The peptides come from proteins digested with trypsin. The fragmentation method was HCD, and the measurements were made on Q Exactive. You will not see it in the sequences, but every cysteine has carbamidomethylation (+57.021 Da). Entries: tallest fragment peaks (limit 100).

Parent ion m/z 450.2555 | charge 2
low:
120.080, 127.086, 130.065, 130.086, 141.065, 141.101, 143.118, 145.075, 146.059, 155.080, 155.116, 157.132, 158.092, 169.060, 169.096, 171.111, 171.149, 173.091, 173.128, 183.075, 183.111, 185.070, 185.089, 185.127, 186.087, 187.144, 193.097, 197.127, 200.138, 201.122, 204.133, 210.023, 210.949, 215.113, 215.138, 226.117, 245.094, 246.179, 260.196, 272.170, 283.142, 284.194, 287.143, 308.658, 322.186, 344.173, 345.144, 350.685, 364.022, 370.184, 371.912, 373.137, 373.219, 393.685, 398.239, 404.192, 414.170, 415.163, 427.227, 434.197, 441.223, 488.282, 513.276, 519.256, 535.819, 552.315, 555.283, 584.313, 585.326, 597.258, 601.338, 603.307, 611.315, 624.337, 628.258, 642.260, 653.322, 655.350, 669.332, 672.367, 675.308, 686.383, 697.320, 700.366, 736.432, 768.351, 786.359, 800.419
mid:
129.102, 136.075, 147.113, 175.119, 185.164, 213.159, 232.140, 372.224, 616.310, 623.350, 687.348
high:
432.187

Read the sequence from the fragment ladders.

The precursor has m/z 450.2555 and charge 2+, which gives a neutral mass of 898.496 Da.

y ions, from the C-terminus, starting at water plus a proton (19.018):
y1 147.113: +128.095 = K
y3 372.224: +225.111 = a gap that fits P + Q (order open)
y4 519.256: +147.032 = M(+15.99)
y5 616.310: +97.054 = P
y6 687.348: +71.038 = A
y7 800.419: +113.071 = L/I
Between the last y ion and the whole peptide (MH+): 99.08 = V

The b-ion series, read from the N-terminus, with a start of 1.007 (one proton):
b2 213.159: +212.152 = a gap that fits L/I + V (order open)
b3 284.194: +71.035 = A

Combined: VLAPM[Oxidation][gap 225.111]K. These steps give only the mass of each gap. Leu and Ile weigh the same, so both are written L.

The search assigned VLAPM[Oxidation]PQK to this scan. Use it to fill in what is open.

PQ accounts for the 225.111 gap (calc. 225.111).
The whole peptide comes to 898.495 Da, against 898.496 measured.

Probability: 0.99
Fragment assignments:
* 129.102 = y1-18
* 130.086 = y1-17
* 147.113 = y1
* 185.164 = a2
* 213.159 = b2
* 284.194 = b3
* 308.658 = y5^2+
* 344.173 = y6^2+
* 372.224 = y3
* 519.256 = y4
* 552.315 = y5-64
* 616.310 = y5
* 623.350 = y6-64
* 687.348 = y6
* 736.432 = y7-64
* 800.419 = y7